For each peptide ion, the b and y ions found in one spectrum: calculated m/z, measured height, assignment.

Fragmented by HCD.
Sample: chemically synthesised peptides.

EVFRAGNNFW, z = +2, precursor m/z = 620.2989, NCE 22
	(205.0972, 1.00) = y1
	(229.1183, 0.14) = b2
	(352.1656, 0.32) = y2
	(444.7198, 0.24) = b8++
	(466.2085, 0.04) = y3
	(506.2434, 0.03) = y8++
	(518.2540, 0.41) = b9++
	(532.2878, 0.12) = b4
	(555.7776, 0.01) = y9++
	(637.2729, 0.02) = y5
	(660.3464, 0.06) = b6
	(708.3100, 0.05) = y6
	(774.3893, 0.09) = b7
	(864.4111, 0.07) = y7
	(888.4323, 0.51) = b8
	(1011.4796, 0.21) = y8
	(1035.5006, 0.79) = b9

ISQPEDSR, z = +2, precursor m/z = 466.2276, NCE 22
	(201.1234, 0.09) = b2
	(253.6139, 0.01) = y4++
	(262.1510, 0.10) = y2
	(302.1403, 0.03) = y5++
	(329.1819, 0.08) = b3
	(366.1696, 0.16) = y6++
	(377.1779, 0.03) = y3
	(409.6856, 0.06) = y7++
	(506.2205, 0.02) = y4
	(603.2733, 1.00) = y5
	(670.3043, 0.02) = b6
	(731.3318, 0.14) = y6
	(818.3639, 0.19) = y7

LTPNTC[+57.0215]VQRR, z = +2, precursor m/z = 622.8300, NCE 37
	(175.1190, 0.21) = y1
	(215.1390, 0.08) = b2
	(359.6925, 0.01) = y5++
	(410.2163, 0.04) = y6++
	(467.2378, 0.04) = y7++
	(515.7642, 1.00) = y8++
	(566.2880, 0.13) = y9++
	(718.3777, 0.02) = y5
	(819.4254, 0.01) = y6
	(933.4683, 0.01) = y7
	(1030.5211, 0.08) = y8
	(1070.5411, 0.03) = b9

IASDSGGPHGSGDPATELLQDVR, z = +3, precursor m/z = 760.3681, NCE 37
	(175.1190, 0.17) = y1
	(185.1284, 0.32) = b2
	(272.1605, 0.04) = b3
	(274.1874, 1.00) = y2
	(387.1874, 0.02) = b4
	(389.2143, 0.11) = y3
	(517.2729, 0.23) = y4
	(569.7416, 0.02) = b13++
	(571.3142, 0.02) = y10++
	(588.2624, 0.01) = b7
	(630.3569, 0.37) = y5
	(743.4410, 0.33) = y6
	(797.8947, 0.03) = y15++
	(822.3741, 0.05) = b9
	(846.4210, 0.02) = y16++
	(872.4836, 0.22) = y7
	(874.9318, 0.02) = y17++
	(879.3955, 0.02) = b10
	(903.4424, 0.03) = y18++
	(946.9585, 0.04) = y19++
	(966.4276, 0.01) = b11
	(973.5313, 0.29) = y8
	(1003.4585, 0.02) = b21++
	(1004.4720, 0.04) = y20++
	(1023.4490, 0.01) = b12
	(1044.5684, 0.08) = y9
	(1047.9879, 0.12) = y21++
	(1083.5065, 0.06) = y22++
	(1138.4760, 0.21) = b13
	(1141.6212, 0.44) = y10
	(1256.6481, 0.02) = y11
	(1306.5658, 0.03) = b15
	(1313.6696, 0.06) = y12
	(1400.7015, 0.04) = y13
	(1457.7230, 0.12) = y14
	(1594.7820, 0.02) = y15

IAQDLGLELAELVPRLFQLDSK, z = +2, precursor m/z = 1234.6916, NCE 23
	(234.1448, 0.49) = y2
	(349.1718, 0.12) = y3
	(462.2558, 0.08) = y4
	(590.3144, 0.07) = y5
	(598.3195, 0.11) = b6
	(711.4036, 0.16) = b7
	(840.4462, 0.16) = b8
	(850.4669, 0.08) = y7
	(953.5302, 0.14) = b9
	(964.5462, 0.08) = y17++
	(1021.0883, 0.23) = y18++
	(1024.5674, 0.14) = b10
	(1103.6207, 1.00) = y9
	(1118.1228, 0.07) = b20++
	(1142.6310, 0.08) = y20++
	(1153.6100, 0.23) = b11
	(1202.6892, 0.31) = y10
	(1266.6940, 0.27) = b12
	(1315.7732, 0.19) = y11
	(1365.7625, 0.24) = b13
	(1444.8158, 0.07) = y12
	(1515.8529, 0.23) = y13
	(1628.9370, 0.12) = y14
	(1757.9796, 0.09) = y15

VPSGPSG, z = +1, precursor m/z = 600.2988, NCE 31
	(197.1284, 0.19) = b2
	(260.1241, 0.36) = y3
	(284.1605, 0.12) = b3
	(317.1456, 0.25) = y4
	(341.1819, 0.18) = b4
	(404.1776, 0.15) = y5
	(438.2347, 0.06) = b5
	(501.2303, 1.00) = y6
	(525.2667, 0.12) = b6